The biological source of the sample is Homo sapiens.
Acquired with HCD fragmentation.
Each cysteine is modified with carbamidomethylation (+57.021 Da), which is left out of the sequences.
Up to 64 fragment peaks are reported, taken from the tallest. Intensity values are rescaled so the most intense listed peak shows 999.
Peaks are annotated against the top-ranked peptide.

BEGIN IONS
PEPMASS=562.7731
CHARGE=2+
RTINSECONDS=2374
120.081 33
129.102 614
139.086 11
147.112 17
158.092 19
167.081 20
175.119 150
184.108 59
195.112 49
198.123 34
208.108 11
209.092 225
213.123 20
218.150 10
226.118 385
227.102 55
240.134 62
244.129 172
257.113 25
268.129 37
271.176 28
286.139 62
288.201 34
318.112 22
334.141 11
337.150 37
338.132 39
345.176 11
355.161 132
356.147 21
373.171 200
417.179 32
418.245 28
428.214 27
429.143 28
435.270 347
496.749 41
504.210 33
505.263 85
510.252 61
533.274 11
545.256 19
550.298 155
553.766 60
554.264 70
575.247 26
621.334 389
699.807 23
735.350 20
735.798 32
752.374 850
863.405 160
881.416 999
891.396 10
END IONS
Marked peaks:
ion	m/z
y1+	175.119
y2+	288.201
y3+	435.270
y4+	550.298
y5+	621.334
y6+	752.374
y7+	881.416
y8++	505.263
b2+	244.129
b3+	373.171
b4+	504.210
b5+	575.247
y1-NH3+	158.092
y2-NH3+	271.176
y3-NH3+	418.245
y4-NH3+	533.274
y6-NH3+	735.350
y7-H2O+	863.405
y8-NH3++	496.749
b2-H2O+	226.118
b2-NH3+	227.102
b3-H2O+	355.161
b3-NH3+	356.147
a3+	345.176
precursor-H2O++	553.766
precursor-NH3++	554.264
int MAD	318.112
int ADF	334.141
immonium F	120.081
Putative IDs:
1. DKEMADFLR, near certain, 99%
PTMs: none | Molecular formula: C48H77N13O16S | Calculated mass: 1123.5332 Da | Precursor error: -1.4 ppm | Bonds covered: 8 of 8 | Protein: bMERB domain-containing protein 1 (BMERB1, Q96MC5) | Location: 145-153